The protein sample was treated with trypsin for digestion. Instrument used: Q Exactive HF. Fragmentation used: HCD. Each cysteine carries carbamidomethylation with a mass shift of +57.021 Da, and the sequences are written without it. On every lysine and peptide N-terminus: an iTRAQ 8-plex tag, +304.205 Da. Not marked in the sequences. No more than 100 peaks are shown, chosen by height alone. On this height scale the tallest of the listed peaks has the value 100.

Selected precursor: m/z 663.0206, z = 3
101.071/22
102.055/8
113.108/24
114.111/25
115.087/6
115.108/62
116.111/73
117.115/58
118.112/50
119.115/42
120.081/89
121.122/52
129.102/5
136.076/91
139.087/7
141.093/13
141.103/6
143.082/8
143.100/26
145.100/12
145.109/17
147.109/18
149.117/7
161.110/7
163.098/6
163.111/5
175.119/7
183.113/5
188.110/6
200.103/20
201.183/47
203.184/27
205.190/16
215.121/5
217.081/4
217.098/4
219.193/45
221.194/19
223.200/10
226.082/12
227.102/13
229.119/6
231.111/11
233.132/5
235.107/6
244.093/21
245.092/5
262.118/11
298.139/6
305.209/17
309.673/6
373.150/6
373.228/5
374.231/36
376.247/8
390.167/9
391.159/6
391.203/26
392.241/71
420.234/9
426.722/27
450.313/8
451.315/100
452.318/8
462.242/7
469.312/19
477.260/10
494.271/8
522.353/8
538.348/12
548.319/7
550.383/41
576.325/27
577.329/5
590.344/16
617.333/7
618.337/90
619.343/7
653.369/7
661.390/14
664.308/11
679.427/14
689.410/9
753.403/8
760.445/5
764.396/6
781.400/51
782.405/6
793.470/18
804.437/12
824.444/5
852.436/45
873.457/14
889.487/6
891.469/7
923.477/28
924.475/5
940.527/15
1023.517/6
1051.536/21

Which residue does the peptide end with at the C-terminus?
That is lysine (K).

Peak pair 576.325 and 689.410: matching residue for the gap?
The gap comes to 113.085. The residue that fits is leucine or isoleucine (L/I), residue mass 113.084.

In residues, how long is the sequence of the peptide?
Number of residues: 13.

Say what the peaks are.
451.315	y1 +K
538.348	y2 +S
653.369	y3 +D
420.234	b1 +D
477.260	b2 +G
576.325	b3 +V
689.410	b4 +L
804.437	b5 +D
891.469	b6 +S
764.396	y4-17
873.457	b6-18
392.241	a1
101.071	Q immonium
305.209	cleaved tag
113.108	reporter ion
114.111	reporter ion
115.108	reporter ion
116.111	reporter ion
117.115	reporter ion
118.112	reporter ion
119.115	reporter ion
121.122	reporter ion
452.318	y1 iso1
577.329	b3 iso1

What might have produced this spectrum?
DGVLDSVTDQDSK
Reliability: 0.99
Alternatives: none close

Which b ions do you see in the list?
b1, b2, b3, b4, b5 and b6.

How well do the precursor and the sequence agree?
Against the calculated m/z of 663.0195, the error is +1.7 ppm.